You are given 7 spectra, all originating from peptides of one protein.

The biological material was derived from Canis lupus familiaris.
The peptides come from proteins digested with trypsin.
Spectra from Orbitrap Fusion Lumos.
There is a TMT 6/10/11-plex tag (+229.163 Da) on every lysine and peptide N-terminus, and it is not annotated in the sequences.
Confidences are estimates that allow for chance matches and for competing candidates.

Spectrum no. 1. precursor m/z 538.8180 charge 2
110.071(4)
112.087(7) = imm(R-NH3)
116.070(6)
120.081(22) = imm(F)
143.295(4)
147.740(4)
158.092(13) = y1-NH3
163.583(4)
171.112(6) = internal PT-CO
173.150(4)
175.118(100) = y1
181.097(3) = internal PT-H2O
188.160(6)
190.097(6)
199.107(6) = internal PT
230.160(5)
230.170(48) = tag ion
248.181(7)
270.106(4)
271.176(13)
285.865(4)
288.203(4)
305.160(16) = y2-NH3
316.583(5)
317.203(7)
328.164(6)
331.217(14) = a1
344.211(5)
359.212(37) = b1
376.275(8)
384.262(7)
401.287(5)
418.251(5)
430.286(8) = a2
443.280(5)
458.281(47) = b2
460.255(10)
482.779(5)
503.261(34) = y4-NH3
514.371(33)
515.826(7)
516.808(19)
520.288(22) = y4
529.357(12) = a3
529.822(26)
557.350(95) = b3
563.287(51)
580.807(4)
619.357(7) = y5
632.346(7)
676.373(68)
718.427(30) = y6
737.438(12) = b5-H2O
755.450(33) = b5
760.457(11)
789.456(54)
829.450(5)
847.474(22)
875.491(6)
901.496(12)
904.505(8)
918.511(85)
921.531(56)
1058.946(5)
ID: EVVPTFR (confidence 95%)

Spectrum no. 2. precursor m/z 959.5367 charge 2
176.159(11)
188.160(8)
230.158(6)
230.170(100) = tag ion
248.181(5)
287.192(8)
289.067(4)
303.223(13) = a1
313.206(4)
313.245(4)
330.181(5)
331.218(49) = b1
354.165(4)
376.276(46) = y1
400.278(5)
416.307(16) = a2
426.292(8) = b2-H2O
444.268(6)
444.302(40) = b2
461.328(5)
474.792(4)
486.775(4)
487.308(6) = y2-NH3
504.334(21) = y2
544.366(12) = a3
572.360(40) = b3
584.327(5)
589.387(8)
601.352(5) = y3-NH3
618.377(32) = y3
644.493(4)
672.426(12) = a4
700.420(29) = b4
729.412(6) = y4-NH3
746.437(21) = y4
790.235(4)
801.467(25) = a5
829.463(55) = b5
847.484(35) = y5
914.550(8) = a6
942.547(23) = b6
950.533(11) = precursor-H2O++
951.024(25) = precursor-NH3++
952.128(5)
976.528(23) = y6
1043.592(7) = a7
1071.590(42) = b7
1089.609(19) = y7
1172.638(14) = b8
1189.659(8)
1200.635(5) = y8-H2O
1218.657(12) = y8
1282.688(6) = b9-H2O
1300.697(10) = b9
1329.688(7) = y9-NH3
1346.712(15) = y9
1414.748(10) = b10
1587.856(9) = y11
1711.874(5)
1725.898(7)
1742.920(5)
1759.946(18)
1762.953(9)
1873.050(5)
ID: TLQQELETQNQK (confidence 99%)

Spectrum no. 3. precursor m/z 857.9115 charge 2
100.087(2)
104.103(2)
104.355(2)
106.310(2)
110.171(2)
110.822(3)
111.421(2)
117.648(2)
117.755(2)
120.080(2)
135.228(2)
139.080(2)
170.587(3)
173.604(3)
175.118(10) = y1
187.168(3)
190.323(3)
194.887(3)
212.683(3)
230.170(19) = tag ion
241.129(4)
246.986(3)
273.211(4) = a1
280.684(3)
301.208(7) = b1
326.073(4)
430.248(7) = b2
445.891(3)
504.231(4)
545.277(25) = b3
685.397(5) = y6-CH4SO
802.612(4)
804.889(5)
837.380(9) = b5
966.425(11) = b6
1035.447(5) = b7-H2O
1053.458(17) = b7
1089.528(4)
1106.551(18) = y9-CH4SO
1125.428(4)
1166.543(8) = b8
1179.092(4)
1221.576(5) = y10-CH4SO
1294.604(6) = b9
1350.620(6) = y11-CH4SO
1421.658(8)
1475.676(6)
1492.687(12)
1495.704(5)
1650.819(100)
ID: AEDYEESLQVM(ox)R (confidence 99%)

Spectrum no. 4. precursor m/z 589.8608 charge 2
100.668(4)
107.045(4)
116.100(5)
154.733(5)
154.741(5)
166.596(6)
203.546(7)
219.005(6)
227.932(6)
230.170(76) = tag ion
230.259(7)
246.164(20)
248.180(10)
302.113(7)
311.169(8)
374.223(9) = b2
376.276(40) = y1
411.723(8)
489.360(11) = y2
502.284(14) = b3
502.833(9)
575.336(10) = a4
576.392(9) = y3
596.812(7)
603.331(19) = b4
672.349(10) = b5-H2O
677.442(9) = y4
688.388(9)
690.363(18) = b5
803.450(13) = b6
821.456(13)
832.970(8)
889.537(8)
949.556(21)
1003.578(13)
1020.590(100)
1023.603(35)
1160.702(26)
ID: GSQTSLK (confidence 99%)

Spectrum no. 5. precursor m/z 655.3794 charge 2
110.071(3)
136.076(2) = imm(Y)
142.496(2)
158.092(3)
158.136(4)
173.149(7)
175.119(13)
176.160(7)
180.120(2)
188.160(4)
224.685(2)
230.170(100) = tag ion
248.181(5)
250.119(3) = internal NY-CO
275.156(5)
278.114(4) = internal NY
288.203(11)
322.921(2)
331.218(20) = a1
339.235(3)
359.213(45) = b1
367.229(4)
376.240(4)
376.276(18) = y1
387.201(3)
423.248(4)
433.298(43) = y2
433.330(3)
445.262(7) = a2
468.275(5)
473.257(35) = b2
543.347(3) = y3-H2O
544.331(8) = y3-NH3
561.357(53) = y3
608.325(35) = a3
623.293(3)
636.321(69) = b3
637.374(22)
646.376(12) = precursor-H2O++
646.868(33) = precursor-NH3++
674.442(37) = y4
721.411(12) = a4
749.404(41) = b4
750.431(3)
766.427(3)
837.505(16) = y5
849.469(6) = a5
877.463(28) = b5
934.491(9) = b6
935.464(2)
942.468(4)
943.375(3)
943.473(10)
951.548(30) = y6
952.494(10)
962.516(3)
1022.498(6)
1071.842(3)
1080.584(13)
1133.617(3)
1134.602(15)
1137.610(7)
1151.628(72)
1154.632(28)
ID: ENYIQGK (confidence 99%)

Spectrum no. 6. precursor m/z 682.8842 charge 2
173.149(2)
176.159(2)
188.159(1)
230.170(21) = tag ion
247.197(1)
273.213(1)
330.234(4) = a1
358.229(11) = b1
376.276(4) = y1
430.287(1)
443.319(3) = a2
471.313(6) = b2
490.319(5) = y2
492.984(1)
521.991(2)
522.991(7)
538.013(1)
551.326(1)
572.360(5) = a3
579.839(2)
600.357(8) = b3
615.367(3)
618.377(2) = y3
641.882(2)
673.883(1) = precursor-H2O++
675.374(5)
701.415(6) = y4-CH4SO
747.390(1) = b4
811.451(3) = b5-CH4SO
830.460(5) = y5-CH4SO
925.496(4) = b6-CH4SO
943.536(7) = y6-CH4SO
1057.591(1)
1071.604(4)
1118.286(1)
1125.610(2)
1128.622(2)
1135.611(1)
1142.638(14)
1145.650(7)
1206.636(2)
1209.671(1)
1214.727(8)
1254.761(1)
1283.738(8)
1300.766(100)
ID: QLEM(ox)QNK (confidence 99%)

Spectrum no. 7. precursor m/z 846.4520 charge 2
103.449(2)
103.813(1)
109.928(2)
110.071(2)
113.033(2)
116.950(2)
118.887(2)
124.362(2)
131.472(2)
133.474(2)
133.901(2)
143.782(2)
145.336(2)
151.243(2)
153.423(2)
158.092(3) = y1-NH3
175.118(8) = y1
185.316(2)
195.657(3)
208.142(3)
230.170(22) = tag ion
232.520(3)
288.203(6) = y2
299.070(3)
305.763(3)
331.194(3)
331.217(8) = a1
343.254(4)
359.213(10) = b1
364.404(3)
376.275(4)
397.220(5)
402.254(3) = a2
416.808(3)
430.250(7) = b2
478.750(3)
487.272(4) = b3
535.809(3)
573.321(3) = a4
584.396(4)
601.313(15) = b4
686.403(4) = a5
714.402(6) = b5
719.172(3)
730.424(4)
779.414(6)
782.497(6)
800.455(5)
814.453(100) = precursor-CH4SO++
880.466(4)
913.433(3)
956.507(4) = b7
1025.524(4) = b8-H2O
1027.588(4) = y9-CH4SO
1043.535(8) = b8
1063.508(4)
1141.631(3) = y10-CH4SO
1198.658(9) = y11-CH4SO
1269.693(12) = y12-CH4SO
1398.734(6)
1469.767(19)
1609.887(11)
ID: EAGNINQSLM(ox)TLR (confidence 99%)

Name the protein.
Kinesin-like protein (KIF23, A0A8C0YX46).

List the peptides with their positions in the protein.
GSQTSLK (17-23), EAGNINQSLMTLR (370-382), AEDYEESLQVMR (431-442), ENYIQGK (552-558), TLQQELETQNQK (603-614), QLEMQNK (652-658), EVVPTFR (790-796).

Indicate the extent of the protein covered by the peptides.
Residue count: 65 covered of 969 total (7%).